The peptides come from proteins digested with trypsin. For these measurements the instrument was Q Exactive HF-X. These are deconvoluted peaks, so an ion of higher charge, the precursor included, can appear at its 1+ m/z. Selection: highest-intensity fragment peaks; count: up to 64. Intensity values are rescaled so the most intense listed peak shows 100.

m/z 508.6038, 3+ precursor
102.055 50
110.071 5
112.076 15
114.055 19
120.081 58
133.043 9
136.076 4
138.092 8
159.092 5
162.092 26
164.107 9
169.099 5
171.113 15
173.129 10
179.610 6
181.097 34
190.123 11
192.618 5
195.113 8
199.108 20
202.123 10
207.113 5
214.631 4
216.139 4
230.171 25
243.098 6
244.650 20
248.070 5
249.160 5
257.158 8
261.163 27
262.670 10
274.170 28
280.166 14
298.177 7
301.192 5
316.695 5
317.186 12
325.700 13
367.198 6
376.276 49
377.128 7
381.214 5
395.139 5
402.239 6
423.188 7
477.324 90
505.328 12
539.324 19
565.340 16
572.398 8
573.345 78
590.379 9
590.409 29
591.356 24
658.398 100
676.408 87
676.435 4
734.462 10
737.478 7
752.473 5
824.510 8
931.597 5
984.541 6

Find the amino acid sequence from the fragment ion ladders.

The neutral mass of the precursor (m/z 508.6038, 3+) is 1522.790 Da.

y series (read from the C-terminus; start 19.018, water plus a proton):
y1 376.276: +357.258 = K(+229.16)
y2 477.324: +101.048 = T
y3 590.409: +113.085 = L/I
y4 737.478: +147.069 = F
y5 824.510: +87.032 = S
y6 984.541: +160.031 = C(+57.02)
Gap between the last y ion and the whole peptide (MH+): 539.26 = a stretch that the mass alone does not identify

b ladder, read from the N-terminal end, beginning with a proton (1.007):
b1 114.055: +113.048 = A with the terminal +42.01
b2 243.098: +129.043 = E

b 243.098 plus y 984.541 differs from the neutral mass plus two protons by 297.17 = a stretch that the mass alone does not identify

Sequence with mass gaps: [Acetyl]-AE[297.17]C[Carbamidomethyl]SFLTK[TMT6plex]. I and L are not distinguished.

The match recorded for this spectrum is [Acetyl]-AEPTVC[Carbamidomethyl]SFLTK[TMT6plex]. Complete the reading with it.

PTV accounts for the 297.17 gap (calc. 297.169).
Whole peptide: calculated 1522.790 Da, measured 1522.790.

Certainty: firm, 99%
Annotation:
- y1, 376.276
- y2, 477.324
- y3, 590.409
- y4, 737.478
- y5, 824.510
- y6, 984.541
- b1, 114.055
- b2, 243.098
- y3-H2O, 572.398
- b4-H2O, 423.188
- internal PTV-H2O, 280.166
- internal PTV, 298.177
- internal C[Carbamidomethyl]SF-H2O, 377.128
- internal C[Carbamidomethyl]SF, 395.139
- immonium E, 102.055
- immonium F, 120.081
- immonium C(cam), 133.043
- whole tag, 230.171